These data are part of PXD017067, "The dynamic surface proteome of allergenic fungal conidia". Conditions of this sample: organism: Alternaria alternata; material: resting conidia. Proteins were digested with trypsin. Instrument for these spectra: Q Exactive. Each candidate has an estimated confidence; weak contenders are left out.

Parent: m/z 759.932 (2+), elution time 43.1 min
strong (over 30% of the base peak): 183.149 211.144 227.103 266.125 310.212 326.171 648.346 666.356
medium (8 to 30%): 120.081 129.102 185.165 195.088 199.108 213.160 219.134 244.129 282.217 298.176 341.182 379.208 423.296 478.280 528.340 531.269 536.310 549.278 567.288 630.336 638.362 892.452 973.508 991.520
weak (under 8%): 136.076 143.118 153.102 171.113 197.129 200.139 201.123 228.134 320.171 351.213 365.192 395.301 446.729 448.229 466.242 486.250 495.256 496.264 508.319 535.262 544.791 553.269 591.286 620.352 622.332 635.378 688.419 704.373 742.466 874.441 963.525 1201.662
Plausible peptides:
#1 GHAISTVPEVPLVIS [99%]
PTMs: none
Elemental formula: C69H115N17O21
Matched intensity: 54%
Measured neutral mass: 1517.849 Da
Termini: one end was not made by the enzyme
Residues the ladder does not order: G1-H2, P8-E9, I14-S15
Peak assignments: b2 195.088, y2-H2O 201.123, y2 219.134, b3 266.125, int. TVP 298.176, int. VPL 310.212, int. VPE 326.171, a4 351.213, b4 379.208, int. PLVI 423.296, b9^2 446.729, b5-H2O 448.229, b5 466.242, b10^2 496.264, y5 528.340, int. PEVPL 536.310, b11^2 544.791, b6-H2O 549.278, b6 567.288, int. PEVPLV 635.378, a7 638.362, b7-H2O 648.346, b7 666.356, b9-H2O 874.441, b9 892.452, a10 963.525, b10-H2O 973.508, b10 991.520, b12 1201.662